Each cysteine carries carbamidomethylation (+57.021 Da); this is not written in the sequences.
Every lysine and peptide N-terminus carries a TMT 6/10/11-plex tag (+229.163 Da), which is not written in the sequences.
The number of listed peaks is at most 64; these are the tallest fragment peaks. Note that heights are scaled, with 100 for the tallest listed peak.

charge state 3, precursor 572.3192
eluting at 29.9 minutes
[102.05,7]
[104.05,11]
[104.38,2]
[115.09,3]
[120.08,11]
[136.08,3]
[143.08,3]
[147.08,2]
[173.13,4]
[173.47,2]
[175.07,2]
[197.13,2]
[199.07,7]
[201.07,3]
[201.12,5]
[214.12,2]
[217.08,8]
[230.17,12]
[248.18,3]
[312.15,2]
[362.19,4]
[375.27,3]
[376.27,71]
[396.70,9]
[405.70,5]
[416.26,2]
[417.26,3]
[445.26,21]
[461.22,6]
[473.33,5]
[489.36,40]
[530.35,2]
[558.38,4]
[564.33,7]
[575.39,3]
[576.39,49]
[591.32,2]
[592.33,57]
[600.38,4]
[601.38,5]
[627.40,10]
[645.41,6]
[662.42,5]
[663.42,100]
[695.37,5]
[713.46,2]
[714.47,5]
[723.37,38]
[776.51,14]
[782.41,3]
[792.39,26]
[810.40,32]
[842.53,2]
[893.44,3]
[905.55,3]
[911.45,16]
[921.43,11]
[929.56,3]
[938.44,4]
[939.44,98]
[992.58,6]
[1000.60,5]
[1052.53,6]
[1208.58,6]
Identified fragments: imm. E (102.05), imm. M (104.05), imm. F (120.08), int(SS-CO) (147.08), int(IS-CO) (173.13), int(SS) (175.07), int(SE-H2O) (199.07), int(IS) (201.12), int(SE) (217.08), tag ion (230.17), y1 (376.27), a2 (417.26), b2 (445.26), y2 (489.36), y3-H2O (558.38), a3 (564.33), y3 (576.39), b3 (592.33), y4-H2O (645.41), y4 (663.42), a4 (695.37), b4 (723.37), y5 (776.51), a5 (782.41), b5-H2O (792.39), b5 (810.40), y6 (905.55), a6 (911.45), b6-H2O (921.43), b6 (939.44), y7 (992.58), b7 (1052.53), b9-H2O (1208.58)
Peptide matches: {"SQFMSEISSLK": 0.99}
Modified residues: only the fixed ones | Molecular formula: C70[13C]8H129N15[15N]2O23S | Intensity explained: 86% | Backbone bonds with an ion: 9 of 10 | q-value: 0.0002 | Protein match: Uncharacterized protein (CTHT_0051490, G0SDE4) | Location: 359-369 | Organism: Chaetomium thermophilum | Observed mass: 1713.936 Da | Stretches of unproven order: S1-Q2

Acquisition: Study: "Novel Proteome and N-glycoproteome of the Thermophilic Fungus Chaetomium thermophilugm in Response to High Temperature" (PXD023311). Sample from Thermochaetoides thermophila. Experimental condition: strain: CGMCC 3.17990; material: mycelium; medium: CCM medium; time: 3 days growth; temperature: 30, 50 and 55 °C mixed in one TMT set; fraction: 15. Enzyme used for proteolysis: trypsin. Peptides were fragmented with HCD and the spectra were recorded on Q Exactive Plus.